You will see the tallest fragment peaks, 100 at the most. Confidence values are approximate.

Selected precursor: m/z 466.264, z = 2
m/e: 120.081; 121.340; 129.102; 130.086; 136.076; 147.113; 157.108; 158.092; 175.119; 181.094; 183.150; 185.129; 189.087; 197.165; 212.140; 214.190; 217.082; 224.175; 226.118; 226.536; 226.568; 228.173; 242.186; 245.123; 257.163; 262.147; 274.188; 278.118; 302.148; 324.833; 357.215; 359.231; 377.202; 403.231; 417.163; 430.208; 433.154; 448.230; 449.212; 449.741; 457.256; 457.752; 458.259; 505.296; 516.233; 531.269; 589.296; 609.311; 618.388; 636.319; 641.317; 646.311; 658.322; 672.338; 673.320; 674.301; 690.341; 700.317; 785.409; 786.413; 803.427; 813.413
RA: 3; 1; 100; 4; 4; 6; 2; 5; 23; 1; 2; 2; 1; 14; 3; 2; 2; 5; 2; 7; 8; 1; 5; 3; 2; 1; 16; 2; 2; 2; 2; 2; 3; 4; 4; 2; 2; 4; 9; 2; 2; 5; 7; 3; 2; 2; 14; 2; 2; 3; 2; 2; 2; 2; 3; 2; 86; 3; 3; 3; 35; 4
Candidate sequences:
1) KLTGEEVR (prob. 80%)
2) KITGEEVR (prob. 20%)
The sequence fits with Ile and with Leu.
Peaks accounted for (first sequence):
157.108 → y1-H2O
158.092 → y1-NH3
175.119 → y1
214.190 → a2
224.175 → b2-H2O
242.186 → b2
257.163 → y2-NH3
274.188 → y2
403.231 → y3
417.163 → int. TGEE
457.256 → precursor-H2O++
457.752 → precursor-NH3++
589.296 → y5
641.317 → b6-NH3
672.338 → y6-H2O
673.320 → y6-NH3
690.341 → y6
785.409 → y7-H2O
803.427 → y7

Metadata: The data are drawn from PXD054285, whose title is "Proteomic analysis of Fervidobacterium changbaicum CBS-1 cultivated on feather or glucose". The sample was sourced from Fervidobacterium changbaicum. The sample: strain: CBS-1; genome: CP026721. The enzyme used for digestion was trypsin. Which instrument? Orbitrap Exploris 480.